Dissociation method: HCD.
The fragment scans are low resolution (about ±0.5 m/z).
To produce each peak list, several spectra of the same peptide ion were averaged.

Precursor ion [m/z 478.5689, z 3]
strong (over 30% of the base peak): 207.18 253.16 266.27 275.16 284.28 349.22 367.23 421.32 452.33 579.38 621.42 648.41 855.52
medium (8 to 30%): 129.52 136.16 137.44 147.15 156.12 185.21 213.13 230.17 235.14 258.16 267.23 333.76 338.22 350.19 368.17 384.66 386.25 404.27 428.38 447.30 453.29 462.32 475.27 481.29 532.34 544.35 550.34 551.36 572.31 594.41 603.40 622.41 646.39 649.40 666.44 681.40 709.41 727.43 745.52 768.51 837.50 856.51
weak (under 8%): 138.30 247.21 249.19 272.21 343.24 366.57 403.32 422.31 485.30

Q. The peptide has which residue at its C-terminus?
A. Lysine, written K.

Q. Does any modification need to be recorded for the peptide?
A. No, none to report.

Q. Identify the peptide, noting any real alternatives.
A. {"HDNLVSFAEHHK": 0.99}

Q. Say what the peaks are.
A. 367.23 b3, 855.52 y7, 452.33 a4, 621.42 y5, 349.22 b3-H2O, 284.28 y2, 253.16 b2, 648.41 b6-H2O or y11²⁺, 266.27 y2-H2O, 421.32 y3, 579.38 b5, 768.51 y6, 666.44 b6, 856.51 y7 13C, 550.34 y4, 622.41 y5 13C, 368.17 b3 13C, 333.76 b6²⁺, 147.15 y1, 404.27 y3-NH3, 837.50 y7-H2O, 603.40 y5-H2O, 384.66 y6²⁺ or b10³⁺, 235.14 b2-H2O, 532.34 y4-H2O, 428.38 y7²⁺, 462.32 b4-H2O, 403.32 y3-H2O, 422.31 y3 13C

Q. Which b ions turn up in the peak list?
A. b2, b3, b5 and b6.

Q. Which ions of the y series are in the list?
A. y1, y2, y3, y4, y5, y6 and y7.

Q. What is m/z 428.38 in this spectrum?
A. m/z 428.38: y7²⁺, the last 7 residues (SFAEHHK), charge 2+.